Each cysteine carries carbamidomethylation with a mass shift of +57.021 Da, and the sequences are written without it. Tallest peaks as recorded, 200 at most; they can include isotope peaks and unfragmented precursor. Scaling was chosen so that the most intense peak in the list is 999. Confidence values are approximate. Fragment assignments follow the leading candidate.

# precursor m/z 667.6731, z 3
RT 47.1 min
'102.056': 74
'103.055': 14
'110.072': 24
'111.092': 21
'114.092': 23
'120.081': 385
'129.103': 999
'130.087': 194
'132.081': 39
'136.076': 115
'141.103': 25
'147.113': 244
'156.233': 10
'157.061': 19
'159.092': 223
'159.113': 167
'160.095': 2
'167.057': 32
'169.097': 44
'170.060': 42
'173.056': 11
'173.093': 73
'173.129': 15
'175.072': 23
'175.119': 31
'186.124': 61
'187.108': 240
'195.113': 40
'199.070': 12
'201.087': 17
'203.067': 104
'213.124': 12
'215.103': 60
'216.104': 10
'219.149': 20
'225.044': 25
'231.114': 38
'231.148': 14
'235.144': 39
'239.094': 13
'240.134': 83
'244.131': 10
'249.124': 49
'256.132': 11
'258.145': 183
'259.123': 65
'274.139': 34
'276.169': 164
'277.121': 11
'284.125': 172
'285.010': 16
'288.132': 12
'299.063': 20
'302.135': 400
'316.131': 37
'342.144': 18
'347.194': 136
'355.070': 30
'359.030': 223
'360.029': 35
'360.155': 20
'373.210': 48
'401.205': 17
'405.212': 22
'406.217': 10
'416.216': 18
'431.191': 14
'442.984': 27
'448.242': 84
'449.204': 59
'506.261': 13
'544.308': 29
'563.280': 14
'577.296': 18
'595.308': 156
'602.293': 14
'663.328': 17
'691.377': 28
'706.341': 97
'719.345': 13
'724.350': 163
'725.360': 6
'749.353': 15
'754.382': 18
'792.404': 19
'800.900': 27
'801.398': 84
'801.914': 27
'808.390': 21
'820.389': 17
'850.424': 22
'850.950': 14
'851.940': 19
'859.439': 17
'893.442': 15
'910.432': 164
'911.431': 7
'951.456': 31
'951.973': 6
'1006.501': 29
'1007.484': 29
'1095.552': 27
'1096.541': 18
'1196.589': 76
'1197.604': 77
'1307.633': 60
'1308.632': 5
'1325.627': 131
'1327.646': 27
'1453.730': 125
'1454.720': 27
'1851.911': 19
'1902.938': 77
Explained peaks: 147.11 y1 +K, 347.19 y3 +AE, 448.24 y4 +T, 595.31 y5 +F, 724.35 y6 +E, 910.43 y7 +W, 1095.55 y9 +GK, 1196.59 y10 +T, 1325.63 y11 +E, 663.33 y11^2+, 1453.73 y12 +K, 800.90 y13^2+ +F, 850.42 y14^2+ +V, 951.46 y16^2+ +SD, 187.11 b2 +VS, 302.14 b3 +D, 401.21 b4 +V, 129.10 y1-H2O, 130.09 y1-NH3, 258.15 y2-H2O, 577.30 y5-H2O, 706.34 y6-H2O, 1307.63 y11-H2O, 792.40 y13-NH3^2+, 169.10 b2-H2O, 284.13 b3-H2O, 159.11 a2, 274.14 a3, 373.21 a4, 173.09 internal TA, 175.07 internal SD-CO, 186.12 internal GK, 201.09 internal AE, 203.07 internal SD, 215.10 internal DV, 231.11 internal FT-H2O, 249.12 internal FT, 276.17 internal FK, 277.12 internal EF, 288.13 internal WE-CO, 316.13 internal WE, 405.21 internal FKE, 416.22 internal KETG, 449.20 internal SDVF, 506.26 internal FKET, 102.06 immonium E, 120.08 immonium F, 159.09 immonium W, 160.10 immonium W iso1, 406.22 internal FKE iso1, 911.43 y7 iso1, 1308.63 y11-H2O iso1
First choice: VSDVFKETGKWEFTAEK - firm
Molecular formula: C92H137N21O29 | Precursor mass error: +4.2 ppm

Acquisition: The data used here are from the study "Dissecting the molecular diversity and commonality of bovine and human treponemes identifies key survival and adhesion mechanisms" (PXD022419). Recorded for this sample: material: cell pellet. Digestion protease: trypsin. Source instrument: Q Exactive.